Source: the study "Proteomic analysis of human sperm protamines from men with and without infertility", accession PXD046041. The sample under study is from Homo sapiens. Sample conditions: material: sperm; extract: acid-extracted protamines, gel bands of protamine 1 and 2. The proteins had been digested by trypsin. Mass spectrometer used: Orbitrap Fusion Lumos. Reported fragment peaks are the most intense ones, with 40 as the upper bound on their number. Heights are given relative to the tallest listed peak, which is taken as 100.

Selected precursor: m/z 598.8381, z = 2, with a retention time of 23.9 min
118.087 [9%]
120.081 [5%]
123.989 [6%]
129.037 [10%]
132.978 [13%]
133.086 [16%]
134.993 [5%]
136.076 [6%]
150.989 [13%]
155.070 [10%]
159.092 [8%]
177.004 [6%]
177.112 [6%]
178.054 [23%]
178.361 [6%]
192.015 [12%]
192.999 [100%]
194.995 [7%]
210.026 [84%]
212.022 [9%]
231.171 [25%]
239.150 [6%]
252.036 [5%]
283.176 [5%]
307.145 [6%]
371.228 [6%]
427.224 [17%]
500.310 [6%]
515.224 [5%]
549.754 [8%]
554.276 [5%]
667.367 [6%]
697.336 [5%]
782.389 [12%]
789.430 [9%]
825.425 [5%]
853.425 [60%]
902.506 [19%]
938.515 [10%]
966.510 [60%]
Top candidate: GVLHM[+15.9949]LDALLV
Posterior probability: 85%
Also possible: GVLH[+15.9949]MLDALLV (10%)
PTMs: oxidation on M5
Precursor error: -1.5 ppm
Share of listed intensity explained: 37%
Bond coverage: 6 of 10
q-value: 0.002
Organism: Homo sapiens
Termini: one end was not made by the enzyme
Stretches of unproven order: G1-M5
Fragment assignments (first sequence):
- b9, 966.510
- b8, 853.425
- y2, 231.171
- b9-CH4SO, 902.506
- b8++, 427.224
- b7, 782.389
- a9, 938.515
- b8-CH4SO, 789.430
- y1, 118.087
- b6, 667.367
- b5, 554.276